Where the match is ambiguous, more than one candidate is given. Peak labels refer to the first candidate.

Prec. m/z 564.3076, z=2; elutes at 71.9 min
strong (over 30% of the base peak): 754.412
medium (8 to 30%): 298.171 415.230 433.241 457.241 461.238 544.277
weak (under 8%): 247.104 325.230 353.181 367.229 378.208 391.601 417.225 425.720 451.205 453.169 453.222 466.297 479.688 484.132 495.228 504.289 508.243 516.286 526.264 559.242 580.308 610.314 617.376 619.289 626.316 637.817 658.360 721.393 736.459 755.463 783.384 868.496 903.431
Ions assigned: 457.24: y3 | 544.28: y4 | 754.41: y6 | 526.26: y4-H2O | 461.24: int PISY
Possible peptides:
1) YPLPISYFK, probability 90%
Matched intensity: 44%
Backbone bonds with an ion: 3 of 8
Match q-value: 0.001
Residues whose order the peaks leave open: Y1-L3, P4-I5, Y7-K9

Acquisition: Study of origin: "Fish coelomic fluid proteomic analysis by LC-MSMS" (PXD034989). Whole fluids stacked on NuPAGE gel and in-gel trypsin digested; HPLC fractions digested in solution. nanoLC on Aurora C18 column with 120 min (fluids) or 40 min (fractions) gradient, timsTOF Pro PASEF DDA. Peptides were generated by digestion with trypsin. Acquisition was done on timsTOF Pro.